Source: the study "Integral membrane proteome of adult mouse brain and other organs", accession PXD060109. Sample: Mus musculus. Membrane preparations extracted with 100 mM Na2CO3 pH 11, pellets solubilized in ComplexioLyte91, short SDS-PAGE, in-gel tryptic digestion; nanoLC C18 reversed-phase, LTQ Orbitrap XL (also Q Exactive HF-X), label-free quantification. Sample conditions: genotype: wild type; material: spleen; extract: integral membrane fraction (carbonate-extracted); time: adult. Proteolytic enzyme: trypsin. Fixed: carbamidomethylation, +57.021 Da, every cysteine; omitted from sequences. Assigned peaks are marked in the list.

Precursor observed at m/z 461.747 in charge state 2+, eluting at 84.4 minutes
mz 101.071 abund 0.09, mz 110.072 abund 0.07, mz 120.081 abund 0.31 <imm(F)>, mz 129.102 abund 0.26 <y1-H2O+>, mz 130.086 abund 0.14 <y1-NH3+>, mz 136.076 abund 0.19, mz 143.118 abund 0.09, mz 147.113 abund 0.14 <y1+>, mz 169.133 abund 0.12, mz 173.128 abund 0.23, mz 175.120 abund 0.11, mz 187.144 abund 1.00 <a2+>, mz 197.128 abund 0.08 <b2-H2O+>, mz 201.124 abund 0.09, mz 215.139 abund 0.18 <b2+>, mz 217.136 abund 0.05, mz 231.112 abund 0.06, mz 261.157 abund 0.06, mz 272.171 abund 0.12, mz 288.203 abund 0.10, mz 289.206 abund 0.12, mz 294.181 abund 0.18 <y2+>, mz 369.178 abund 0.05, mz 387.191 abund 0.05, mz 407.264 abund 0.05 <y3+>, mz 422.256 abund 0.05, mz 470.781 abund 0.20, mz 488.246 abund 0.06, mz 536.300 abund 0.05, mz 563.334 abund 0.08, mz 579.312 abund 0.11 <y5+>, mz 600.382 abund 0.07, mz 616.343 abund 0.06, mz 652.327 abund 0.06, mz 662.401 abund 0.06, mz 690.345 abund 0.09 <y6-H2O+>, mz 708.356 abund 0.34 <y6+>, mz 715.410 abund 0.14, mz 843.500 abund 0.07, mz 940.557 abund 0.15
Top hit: TLEGDIFK (confidence 0.99)
Theoretical neutral mass: 921.4807 Da; Explained intensity: 52%; Bonds covered: 5 of 7; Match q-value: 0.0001; Order taken from the database: T1-L2, G4-D5
Apparently also in the isolation window: VTIMPKDIQLAR (3+, m/z 462.27): y1+ 175.120, b2+ 201.124, y5+ 600.382, y6+ 715.410, y7+ 843.500, y8+ 940.557